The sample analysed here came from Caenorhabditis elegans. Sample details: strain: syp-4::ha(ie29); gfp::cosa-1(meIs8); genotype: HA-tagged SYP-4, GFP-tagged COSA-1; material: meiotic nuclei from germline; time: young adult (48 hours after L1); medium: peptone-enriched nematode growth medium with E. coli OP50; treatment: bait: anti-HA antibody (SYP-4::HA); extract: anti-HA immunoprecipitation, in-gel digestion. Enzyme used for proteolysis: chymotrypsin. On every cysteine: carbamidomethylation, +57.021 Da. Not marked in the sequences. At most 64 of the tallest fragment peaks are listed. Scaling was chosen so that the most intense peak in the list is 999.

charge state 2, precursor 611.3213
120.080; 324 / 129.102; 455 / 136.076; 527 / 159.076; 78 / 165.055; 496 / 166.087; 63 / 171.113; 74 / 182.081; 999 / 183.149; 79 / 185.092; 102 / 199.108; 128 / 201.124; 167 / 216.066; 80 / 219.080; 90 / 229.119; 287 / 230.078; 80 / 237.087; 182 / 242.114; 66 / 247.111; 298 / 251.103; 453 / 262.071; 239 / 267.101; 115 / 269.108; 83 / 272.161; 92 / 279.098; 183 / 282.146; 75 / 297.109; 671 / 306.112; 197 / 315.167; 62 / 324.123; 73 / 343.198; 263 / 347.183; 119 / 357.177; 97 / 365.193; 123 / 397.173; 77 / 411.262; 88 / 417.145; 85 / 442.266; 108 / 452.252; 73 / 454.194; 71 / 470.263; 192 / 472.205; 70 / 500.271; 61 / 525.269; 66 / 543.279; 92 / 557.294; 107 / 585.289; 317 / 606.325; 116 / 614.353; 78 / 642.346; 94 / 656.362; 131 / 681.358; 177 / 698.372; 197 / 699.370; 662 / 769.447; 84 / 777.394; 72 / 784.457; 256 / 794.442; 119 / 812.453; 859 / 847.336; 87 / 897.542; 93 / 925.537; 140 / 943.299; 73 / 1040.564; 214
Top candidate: KVDPTTGLIDY
Confidence: near certain, 99%
Alternative assignments: nothing close
Modified residues: none
Error: -0.7 ppm
Explained intensity: 45%
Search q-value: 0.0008
From protein: Serine hydroxymethyltransferase (mel-32, P50432)
Species: Caenorhabditis elegans
Measured neutral mass: 1220.628 Da
Order not fixed by the main ion series: K1-D3, P4-T6
Marked peaks:
182.081 → y1
297.109 → y2
343.198 → b3
642.346 → b6
699.370 → b7
812.453 → b8
925.537 → b9
1040.564 → b10
279.098 → y2-H2O
794.442 → b8-H2O
614.353 → a6
784.457 → a8
897.542 → a9
272.161 → int(TGL)
357.177 → int(PTTG)
470.263 → int(PTTGL)
136.076 → immonium Y